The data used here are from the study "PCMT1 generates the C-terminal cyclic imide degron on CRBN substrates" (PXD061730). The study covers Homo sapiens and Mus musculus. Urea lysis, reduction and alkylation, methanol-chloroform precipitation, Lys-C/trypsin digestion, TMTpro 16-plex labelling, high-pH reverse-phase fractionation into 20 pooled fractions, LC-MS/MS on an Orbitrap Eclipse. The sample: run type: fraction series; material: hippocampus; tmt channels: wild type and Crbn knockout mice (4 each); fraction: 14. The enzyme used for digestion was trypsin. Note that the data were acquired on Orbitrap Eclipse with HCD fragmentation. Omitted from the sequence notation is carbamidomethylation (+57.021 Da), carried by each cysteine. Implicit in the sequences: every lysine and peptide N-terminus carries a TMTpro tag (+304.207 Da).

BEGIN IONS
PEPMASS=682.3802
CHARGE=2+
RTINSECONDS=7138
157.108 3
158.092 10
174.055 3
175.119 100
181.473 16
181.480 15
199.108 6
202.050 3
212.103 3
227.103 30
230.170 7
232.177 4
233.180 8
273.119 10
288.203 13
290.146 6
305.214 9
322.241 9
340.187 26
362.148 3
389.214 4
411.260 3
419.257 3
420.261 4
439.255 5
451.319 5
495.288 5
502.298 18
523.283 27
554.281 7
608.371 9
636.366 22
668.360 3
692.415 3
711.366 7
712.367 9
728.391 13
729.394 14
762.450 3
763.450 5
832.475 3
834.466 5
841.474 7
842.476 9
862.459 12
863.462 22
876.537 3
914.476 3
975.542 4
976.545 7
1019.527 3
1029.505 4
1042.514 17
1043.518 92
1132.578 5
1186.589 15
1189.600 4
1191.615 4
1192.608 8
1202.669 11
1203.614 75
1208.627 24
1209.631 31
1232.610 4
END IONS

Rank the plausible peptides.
{"W[Dioxidation]LPELVDR": 0.90}

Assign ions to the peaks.
ion	m/z
y1	175.119
y2	290.146
y3	389.214
y4	502.298
y6	728.391
y7	841.474
b1	523.283
b2	636.366
b4	862.459
b5	975.542
y1-H2O	157.108
y1-NH3	158.092
y2-NH3	273.119
y6-NH3	711.366
a1	495.288
a2	608.371
a4	834.466
internal-LPE	340.187
internal-PELV	439.255
internal-PELVD	554.281
whole tag	305.214

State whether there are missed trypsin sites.
Count: 0.